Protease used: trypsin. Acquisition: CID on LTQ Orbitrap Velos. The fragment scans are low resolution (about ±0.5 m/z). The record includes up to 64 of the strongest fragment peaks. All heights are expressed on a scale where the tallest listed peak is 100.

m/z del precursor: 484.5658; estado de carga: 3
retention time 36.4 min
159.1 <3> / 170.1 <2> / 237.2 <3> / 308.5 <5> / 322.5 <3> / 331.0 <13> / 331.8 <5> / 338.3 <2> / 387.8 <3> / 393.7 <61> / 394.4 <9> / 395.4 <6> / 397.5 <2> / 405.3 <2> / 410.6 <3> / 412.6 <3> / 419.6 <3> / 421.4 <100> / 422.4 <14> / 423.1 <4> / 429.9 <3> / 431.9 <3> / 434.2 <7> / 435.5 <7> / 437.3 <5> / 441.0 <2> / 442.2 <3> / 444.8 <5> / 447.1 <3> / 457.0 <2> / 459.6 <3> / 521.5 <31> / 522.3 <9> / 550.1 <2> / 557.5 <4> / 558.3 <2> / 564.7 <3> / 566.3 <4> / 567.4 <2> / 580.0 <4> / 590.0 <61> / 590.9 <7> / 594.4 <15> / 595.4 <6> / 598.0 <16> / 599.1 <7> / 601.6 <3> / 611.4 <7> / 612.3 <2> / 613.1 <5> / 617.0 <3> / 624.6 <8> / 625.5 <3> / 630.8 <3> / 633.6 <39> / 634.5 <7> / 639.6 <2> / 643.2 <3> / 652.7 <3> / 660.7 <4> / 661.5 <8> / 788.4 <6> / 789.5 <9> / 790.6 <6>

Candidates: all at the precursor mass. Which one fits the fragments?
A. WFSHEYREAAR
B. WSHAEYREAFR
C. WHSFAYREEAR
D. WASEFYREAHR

B
b and y ions with a match: 5 for A, 10 for B, 8 for C and 3 for D.

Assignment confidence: very high
Peaks accounted for: 331.0 is y5-H2O 2+ | 393.7 is y9 3+ or y3 | 421.4 is y6 2+ | 521.5 is y8 2+ | 590.0 is y9 2+ | 611.4 is b5 | 612.3 is b5 isotope | 633.6 is y10 2+ | 661.5 is y5-NH3